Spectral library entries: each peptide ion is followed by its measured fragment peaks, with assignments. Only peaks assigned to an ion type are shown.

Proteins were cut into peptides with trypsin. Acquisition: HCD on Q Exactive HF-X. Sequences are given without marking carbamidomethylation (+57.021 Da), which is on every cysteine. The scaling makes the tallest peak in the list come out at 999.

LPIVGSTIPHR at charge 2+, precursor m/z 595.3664
mz: 110.07, int: 14 <Imm-H>
mz: 175.12, int: 125 <y_1>
mz: 183.15, int: 670 <a_2>
mz: 185.17, int: 93 <IV-CO internal>
mz: 211.15, int: 932 <b_2>
mz: 213.16, int: 71 <IV internal>
mz: 235.12, int: 12 <PH internal>
mz: 296.24, int: 18 <a_3>
mz: 306.22, int: 28 <b_3-H2O>
mz: 310.22, int: 237 <PIV internal>
mz: 312.18, int: 22 <y_2>
mz: 324.23, int: 310 <b_3>
mz: 367.24, int: 50 <PIVG internal>
mz: 392.21, int: 47 <y_3-NH3>
mz: 395.31, int: 117 <a_4>
mz: 409.24, int: 340 <y_3>
mz: 423.30, int: 136 <b_4>
mz: 433.75, int: 48 <y_8++>
mz: 452.33, int: 16 <a_5>
mz: 454.27, int: 18 <PIVGS internal>
mz: 480.32, int: 27 <b_5>
mz: 490.29, int: 31 <y_9++>
mz: 522.32, int: 63 <y_4>
mz: 529.82, int: 33 <y_10-H2O++>
mz: 538.82, int: 447 <y_10++>
mz: 586.36, int: 21 <precursor-H2O++>
mz: 586.86, int: 17 <precursor-NH3++>
mz: 623.37, int: 97 <y_5>
mz: 650.40, int: 42 <b_7-H2O>
mz: 668.40, int: 23 <b_7>
mz: 710.40, int: 176 <y_6>
mz: 750.40, int: 54 <y_7-NH3>
mz: 763.49, int: 17 <b_8-H2O>
mz: 767.43, int: 999 <y_7>
mz: 781.49, int: 14 <b_8>
mz: 848.48, int: 22 <y_8-H2O>
mz: 849.47, int: 22 <y_8-NH3>
mz: 866.50, int: 901 <y_8>
mz: 979.58, int: 362 <y_9>
mz: 1076.64, int: 59 <y_10>
Confidence: high, 99%

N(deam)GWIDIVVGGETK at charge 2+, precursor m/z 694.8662
mz: 129.10, int: 49 <y_1-H2O>
mz: 147.11, int: 50 <y_1>
mz: 159.09, int: 999 <Imm-W>
mz: 201.13, int: 33 <ID-CO internal>
mz: 229.12, int: 32 <ID internal>
mz: 244.11, int: 35 <GW internal>
mz: 248.16, int: 108 <y_2>
mz: 272.18, int: 125 <WI-CO internal>
mz: 300.18, int: 36 <WI internal>
mz: 328.19, int: 50 <DIV internal>
mz: 331.14, int: 134 <a_3>
mz: 341.13, int: 121 <b_3-H2O>
mz: 343.16, int: 35 <VGGE internal>
mz: 359.14, int: 575 <b_3>
mz: 415.20, int: 36 <WID internal>
mz: 434.23, int: 68 <y_4>
mz: 444.23, int: 110 <a_4>
mz: 472.22, int: 110 <b_4>
mz: 491.25, int: 377 <y_5>
mz: 559.26, int: 38 <a_5>
mz: 569.24, int: 62 <b_5-H2O>
mz: 587.25, int: 105 <b_5>
mz: 590.32, int: 282 <y_6>
mz: 689.39, int: 375 <y_7>
mz: 700.34, int: 59 <b_6>
mz: 802.48, int: 228 <y_8>
mz: 881.45, int: 57 <b_8-NH3>
mz: 917.51, int: 824 <y_9>
mz: 1030.59, int: 406 <y_10>
Confidence: high, 98%

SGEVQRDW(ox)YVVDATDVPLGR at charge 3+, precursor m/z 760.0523
mz: 101.07, int: 158 <Imm-Q>
mz: 136.08, int: 484 <Imm-Y>
mz: 175.12, int: 331 <y_1>
mz: 215.11, int: 156 <VD internal>
mz: 274.11, int: 254 <b_3>
mz: 355.17, int: 854 <b_4-H2O>
mz: 425.25, int: 169 <y_4-NH3>
mz: 442.28, int: 999 <y_4>
mz: 487.73, int: 186 <b_8++>
mz: 541.35, int: 899 <y_5>
mz: 560.25, int: 236 <b_9-H2O++>
mz: 569.26, int: 629 <b_9++>
mz: 609.78, int: 170 <b_10-H2O++>
mz: 618.79, int: 242 <b_10++>
mz: 656.38, int: 539 <y_6>
mz: 757.43, int: 615 <y_7>
mz: 772.37, int: 519 <b_7>
mz: 828.47, int: 565 <y_8>
mz: 925.48, int: 146 <y_9-H2O>
mz: 943.50, int: 972 <y_9>
mz: 974.44, int: 309 <b_8>
mz: 1042.57, int: 632 <y_10>
mz: 1137.51, int: 580 <b_9>
mz: 1141.64, int: 195 <y_11>
mz: 1208.58, int: 147 <a_10>
mz: 1236.58, int: 445 <b_10>
Confidence: fairly high, 90%